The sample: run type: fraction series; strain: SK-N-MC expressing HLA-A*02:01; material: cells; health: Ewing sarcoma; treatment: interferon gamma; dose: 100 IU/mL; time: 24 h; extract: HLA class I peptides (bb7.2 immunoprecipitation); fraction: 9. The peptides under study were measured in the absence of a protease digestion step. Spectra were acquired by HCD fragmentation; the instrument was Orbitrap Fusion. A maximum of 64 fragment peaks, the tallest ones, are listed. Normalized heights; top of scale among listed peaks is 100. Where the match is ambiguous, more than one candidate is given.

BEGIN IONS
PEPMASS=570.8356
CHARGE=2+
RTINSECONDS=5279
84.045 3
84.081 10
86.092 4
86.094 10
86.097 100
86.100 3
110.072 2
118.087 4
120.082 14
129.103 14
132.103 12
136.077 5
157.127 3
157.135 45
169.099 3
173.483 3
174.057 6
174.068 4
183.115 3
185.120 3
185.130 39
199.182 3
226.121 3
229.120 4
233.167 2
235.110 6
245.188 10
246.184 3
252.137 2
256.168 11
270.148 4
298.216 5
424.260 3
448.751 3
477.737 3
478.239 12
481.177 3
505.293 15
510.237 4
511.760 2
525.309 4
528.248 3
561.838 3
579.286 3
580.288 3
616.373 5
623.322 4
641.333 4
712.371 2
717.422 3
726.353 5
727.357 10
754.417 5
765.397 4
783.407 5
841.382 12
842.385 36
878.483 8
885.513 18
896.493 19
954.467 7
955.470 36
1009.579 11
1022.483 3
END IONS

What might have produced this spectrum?
ALAPATGGGSLLL
Assignment confidence: firm
Other candidates: -

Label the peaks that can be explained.
86.097 is Imm-L/I, 132.103 is y1, 157.135 is a2, 169.099 is AP internal, 185.130 is b2, 245.188 is y2, 252.137 is PAT-H2O internal, 256.168 is b3, 270.148 is PAT internal, 424.260 is b5, 525.309 is b6, 561.838 is prec-H2O^2, 616.373 is y7, 717.422 is y8, 765.397 is b10-H2O, 783.407 is b10, 878.483 is b11-H2O, 885.513 is y10, 896.493 is b11, 1009.579 is b12

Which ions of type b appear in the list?
b2, b3, b5, b6, b10, b11 and b12.

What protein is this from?
Apolipoprotein L6 (APOL6, Q9BWW8), residues 97 to 109.